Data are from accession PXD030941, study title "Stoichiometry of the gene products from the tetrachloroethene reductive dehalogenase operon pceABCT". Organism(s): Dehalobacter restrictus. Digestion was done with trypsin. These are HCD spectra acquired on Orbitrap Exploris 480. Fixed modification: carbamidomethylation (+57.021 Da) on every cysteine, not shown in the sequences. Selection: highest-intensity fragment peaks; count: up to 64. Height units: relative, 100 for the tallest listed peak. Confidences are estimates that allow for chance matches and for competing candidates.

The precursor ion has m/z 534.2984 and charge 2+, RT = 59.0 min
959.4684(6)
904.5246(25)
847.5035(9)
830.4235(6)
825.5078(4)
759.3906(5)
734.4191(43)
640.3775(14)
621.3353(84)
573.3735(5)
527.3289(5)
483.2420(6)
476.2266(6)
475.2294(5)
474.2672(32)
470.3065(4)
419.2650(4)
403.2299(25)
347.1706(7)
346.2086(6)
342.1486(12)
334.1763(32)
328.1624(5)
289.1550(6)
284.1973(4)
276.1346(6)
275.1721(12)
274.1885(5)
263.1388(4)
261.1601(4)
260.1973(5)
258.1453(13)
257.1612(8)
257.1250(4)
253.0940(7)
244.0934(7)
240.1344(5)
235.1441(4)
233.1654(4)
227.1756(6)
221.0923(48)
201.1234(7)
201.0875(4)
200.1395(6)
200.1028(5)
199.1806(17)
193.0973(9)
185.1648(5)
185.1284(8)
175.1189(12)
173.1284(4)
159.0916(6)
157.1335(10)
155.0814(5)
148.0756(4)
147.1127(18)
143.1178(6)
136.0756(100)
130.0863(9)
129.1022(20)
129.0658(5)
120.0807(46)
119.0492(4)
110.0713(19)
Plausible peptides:
1) YGLIFAGAQK (0.50)
2) YGIIFAGAQK (0.50)
I/L variants: identical fragment masses.
Neutral mass: 1066.582 Da
Explained peaks (best match): 120.0807 -> imm F, 129.0658 -> internal-AG, 129.1022 -> y1-H2O, 130.0863 -> y1-NH3, 136.0756 -> imm Y, 147.1127 -> y1, 193.0973 -> a2, 199.1806 -> internal-LI-CO, 200.1028 -> internal-AQ, 221.0923 -> b2, 227.1756 -> internal-LI, 233.1654 -> internal-IF-CO, 257.1250 -> internal-GAQ, 257.1612 -> y2-H2O, 258.1453 -> y2-NH3, 261.1601 -> internal-IF, 275.1721 -> y2, 276.1346 -> internal-FAG, 284.1973 -> internal-GLI, 328.1624 -> internal-AGAQ, 334.1763 -> b3, 346.2086 -> y3, 347.1706 -> internal-FAGA, 403.2299 -> y4, 474.2672 -> y5, 621.3353 -> y6, 734.4191 -> y7, 847.5035 -> y8, 904.5246 -> y9